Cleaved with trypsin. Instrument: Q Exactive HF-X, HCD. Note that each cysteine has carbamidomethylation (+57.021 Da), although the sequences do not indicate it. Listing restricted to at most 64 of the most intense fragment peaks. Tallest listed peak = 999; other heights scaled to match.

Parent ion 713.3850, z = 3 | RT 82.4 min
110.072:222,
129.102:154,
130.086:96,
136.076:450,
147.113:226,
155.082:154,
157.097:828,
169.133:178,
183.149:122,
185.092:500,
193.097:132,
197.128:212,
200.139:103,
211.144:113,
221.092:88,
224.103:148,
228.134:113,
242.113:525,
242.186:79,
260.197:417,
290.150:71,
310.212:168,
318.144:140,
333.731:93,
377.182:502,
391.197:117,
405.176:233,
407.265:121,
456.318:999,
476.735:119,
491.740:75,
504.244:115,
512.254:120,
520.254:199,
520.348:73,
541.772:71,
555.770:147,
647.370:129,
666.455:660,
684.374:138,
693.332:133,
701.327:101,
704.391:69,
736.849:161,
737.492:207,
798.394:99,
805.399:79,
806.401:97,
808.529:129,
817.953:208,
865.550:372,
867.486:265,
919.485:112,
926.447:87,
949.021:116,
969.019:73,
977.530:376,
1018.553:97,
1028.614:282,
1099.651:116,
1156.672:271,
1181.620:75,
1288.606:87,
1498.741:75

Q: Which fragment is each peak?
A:
- 110.07: H immonium
- 129.10: y1-H2O
- 130.09: y1-NH3
- 136.08: Y immonium
- 147.11: y1
- 155.08: internal PG
- 157.10: a2
- 169.13: internal PV-CO
- 183.15: internal PL-CO
- 185.09: b2
- 193.10: internal GY-CO
- 197.13: internal PV
- 200.14: internal NL-CO
- 211.14: internal PL
- 221.09: internal GY
- 224.10: b3-H2O
- 228.13: internal NL
- 242.11: b3
- 242.19: y2-H2O
- 260.20: y2
- 310.21: internal LPV
- 318.14: internal PGY
- 333.73: y6++
- 377.18: a4
- 405.18: b4
- 407.27: internal PLPV
- 456.32: y4
- 491.74: b9++
- 504.24: b5
- 520.25: b10++
- 520.35: internal PLPVL
- 555.77: b11++
- 647.37: y13++
- 666.46: y6
- 684.37: y20+++
- 701.33: b14++
- 704.39: y14++
- 736.85: b15++
- 737.49: y7
- 808.53: y8
- 817.95: y16++
- 865.55: y9
- 867.49: y17++
- 949.02: y18++
- 969.02: y19-NH3++
- 977.53: y19++
- 1028.61: y10
- 1099.65: y11
- 1156.67: y12

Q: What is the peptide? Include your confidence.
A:
1) SPGYVNLNHGAYGAAPLPVLK: almost certain, 99%